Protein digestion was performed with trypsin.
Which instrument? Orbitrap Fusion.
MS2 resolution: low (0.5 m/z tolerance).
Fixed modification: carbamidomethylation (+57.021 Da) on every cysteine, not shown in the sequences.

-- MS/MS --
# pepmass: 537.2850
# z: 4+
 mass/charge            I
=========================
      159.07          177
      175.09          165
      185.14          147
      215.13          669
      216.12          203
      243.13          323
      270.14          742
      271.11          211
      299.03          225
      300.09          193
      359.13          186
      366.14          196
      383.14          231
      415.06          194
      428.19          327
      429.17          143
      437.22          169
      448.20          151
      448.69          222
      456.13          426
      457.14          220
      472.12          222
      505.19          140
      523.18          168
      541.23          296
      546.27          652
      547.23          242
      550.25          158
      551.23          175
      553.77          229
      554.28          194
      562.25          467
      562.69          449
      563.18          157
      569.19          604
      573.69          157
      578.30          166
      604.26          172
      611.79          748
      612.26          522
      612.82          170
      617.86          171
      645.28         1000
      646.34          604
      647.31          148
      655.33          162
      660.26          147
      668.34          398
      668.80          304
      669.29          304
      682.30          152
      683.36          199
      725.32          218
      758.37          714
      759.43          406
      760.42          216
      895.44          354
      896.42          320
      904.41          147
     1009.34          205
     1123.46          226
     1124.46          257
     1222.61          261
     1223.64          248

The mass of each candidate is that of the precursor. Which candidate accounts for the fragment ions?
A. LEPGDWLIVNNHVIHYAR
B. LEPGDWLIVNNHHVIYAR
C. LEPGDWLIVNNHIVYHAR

Candidate C.

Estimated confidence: 99%
Marked peaks: y1 175.09; y3 383.14; y4 546.27; y5 645.28; y6 758.37; y7 895.44; y7++ 448.20; y8++ 505.19; y9 1123.46; y9++ 562.25; y10 1222.61; y10++ 611.79; y11++ 668.34; y12++ 725.32; y15++ 904.41; b2 243.13; b10++ 569.19; y3-NH3 366.14; a2 215.13; imm W 159.07; y4 13C 547.23; y6 13C 759.43; y10 13C 1223.64